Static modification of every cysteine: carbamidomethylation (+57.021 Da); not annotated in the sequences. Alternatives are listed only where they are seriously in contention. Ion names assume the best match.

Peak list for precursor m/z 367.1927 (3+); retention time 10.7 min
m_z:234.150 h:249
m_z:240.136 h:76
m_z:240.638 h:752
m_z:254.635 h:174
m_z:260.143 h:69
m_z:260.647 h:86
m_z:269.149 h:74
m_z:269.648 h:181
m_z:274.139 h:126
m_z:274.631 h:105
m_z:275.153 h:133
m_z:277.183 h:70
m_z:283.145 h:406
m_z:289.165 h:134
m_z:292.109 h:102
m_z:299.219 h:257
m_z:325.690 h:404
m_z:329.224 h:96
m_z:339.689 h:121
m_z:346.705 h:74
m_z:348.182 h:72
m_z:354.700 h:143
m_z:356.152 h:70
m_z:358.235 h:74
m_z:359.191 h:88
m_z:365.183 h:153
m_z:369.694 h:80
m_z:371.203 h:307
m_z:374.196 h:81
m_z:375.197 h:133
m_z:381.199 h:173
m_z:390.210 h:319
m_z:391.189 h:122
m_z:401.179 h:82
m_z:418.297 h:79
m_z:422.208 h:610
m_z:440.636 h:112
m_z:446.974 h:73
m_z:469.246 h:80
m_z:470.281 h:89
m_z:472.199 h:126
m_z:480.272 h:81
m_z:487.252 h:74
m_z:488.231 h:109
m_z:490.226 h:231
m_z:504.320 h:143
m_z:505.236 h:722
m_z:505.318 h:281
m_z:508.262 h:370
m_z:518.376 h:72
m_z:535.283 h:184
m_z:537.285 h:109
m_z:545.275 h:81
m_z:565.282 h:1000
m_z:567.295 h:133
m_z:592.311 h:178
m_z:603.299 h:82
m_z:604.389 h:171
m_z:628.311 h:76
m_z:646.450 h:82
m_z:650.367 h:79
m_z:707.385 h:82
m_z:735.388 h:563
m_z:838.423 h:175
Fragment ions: 365.183 y3+; 422.208 y4+; 592.311 y6+; 371.203 b3+; 508.262 b4+; 254.635 b4++; 565.282 b5+; 283.145 b5++; 339.689 b6++; 735.388 b7+; 274.139 b5-H2O++; 274.631 b5-NH3++; 359.191 b7-H2O++; 537.285 a5+
Candidate: VRDHGLGMSK
How sure: confident
Chemical formula: C45H78N16O14S; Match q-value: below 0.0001; Neutral mass: 1098.556 Da; Stretches of unproven order: V1-D3, M8-K10

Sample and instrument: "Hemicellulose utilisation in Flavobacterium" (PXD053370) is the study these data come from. Sample from Flavobacterium sp. F52. Experimental condition: strain: DSM2064 (UW101); material: whole cells; medium: minimal A medium with glucose. The digestion used trypsin. Instrument = Orbitrap Fusion.